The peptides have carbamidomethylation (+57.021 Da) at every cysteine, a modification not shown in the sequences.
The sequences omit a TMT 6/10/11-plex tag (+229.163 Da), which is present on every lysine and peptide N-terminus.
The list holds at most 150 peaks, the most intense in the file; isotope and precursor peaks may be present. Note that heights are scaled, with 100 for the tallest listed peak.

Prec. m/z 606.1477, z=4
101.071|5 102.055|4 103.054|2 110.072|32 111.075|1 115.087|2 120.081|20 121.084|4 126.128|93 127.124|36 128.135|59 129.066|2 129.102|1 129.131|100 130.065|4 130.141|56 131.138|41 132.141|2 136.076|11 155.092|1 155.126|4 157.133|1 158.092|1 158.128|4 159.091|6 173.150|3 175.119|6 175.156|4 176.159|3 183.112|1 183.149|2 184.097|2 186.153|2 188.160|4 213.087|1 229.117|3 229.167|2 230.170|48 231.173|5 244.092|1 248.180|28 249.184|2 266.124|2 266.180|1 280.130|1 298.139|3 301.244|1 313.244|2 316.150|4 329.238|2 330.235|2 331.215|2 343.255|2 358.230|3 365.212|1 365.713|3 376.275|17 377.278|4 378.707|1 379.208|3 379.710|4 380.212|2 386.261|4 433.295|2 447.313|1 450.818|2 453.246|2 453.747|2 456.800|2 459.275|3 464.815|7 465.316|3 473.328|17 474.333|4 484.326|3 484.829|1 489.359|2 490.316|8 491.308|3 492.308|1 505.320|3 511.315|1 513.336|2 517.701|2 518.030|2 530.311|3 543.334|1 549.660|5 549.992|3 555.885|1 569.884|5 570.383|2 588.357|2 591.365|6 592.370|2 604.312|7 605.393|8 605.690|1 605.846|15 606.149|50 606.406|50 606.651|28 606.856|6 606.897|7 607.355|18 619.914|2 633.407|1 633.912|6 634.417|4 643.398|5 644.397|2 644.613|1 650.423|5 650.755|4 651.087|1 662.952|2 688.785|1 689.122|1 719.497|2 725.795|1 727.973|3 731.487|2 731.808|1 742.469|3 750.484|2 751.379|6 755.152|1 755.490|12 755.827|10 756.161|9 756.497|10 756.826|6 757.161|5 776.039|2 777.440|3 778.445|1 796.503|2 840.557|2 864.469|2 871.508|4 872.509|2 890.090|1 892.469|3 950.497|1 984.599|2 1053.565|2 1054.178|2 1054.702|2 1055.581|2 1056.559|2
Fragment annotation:
101.071 → immonium Q
102.055 → immonium E
110.072 → immonium H
111.075 → immonium H isotope
126.128 → tag reporter
127.124 → tag reporter
128.135 → tag reporter
129.131 → tag reporter
130.141 → tag reporter
131.138 → tag reporter
132.141 → tag reporter isotope
230.170 → tag ion
231.173 → tag ion isotope
330.235 → a1
358.230 → b1
376.275 → y1
377.278 → y1 isotope
459.275 → b2
473.328 → y2
474.333 → y2 isotope
484.326 → y4++
484.829 → y4++ isotope
517.701 → y7+++
518.030 → y7+++ isotope
530.311 → b3
606.149 → p++++
643.398 → b4
644.397 → b4 isotope
650.423 → b11+++
650.755 → b11+++ isotope
651.087 → b11+++ 2nd isotope
662.952 → y5++
688.785 → y12+++
689.122 → y12+++ isotope
719.497 → y6++
727.973 → b9++
742.469 → b5
776.039 → y7++
796.503 → b10++
840.557 → y8++
871.508 → b6
872.509 → b6 isotope
890.090 → y9++
984.599 → b7
Top candidate: QTALVELLKHKPK (firm, 99%)
Molecular formula: C101[13C]16H201N23[15N]4O26
Theoretical neutral mass: 2420.5654 Da
Mass error: -1.5 ppm
Cleavages seen: 12 of 12
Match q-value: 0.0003
Protein match: Albumin (ALB, P02769)
Location: 549-561
Measured neutral mass: 2420.562 Da
Stretches of unproven order: none

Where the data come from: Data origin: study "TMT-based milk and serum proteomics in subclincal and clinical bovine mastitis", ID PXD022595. The sample was sourced from Bos taurus. Conditions of this sample: material: serum. For digestion, trypsin was used. Acquisition was done on Q Exactive.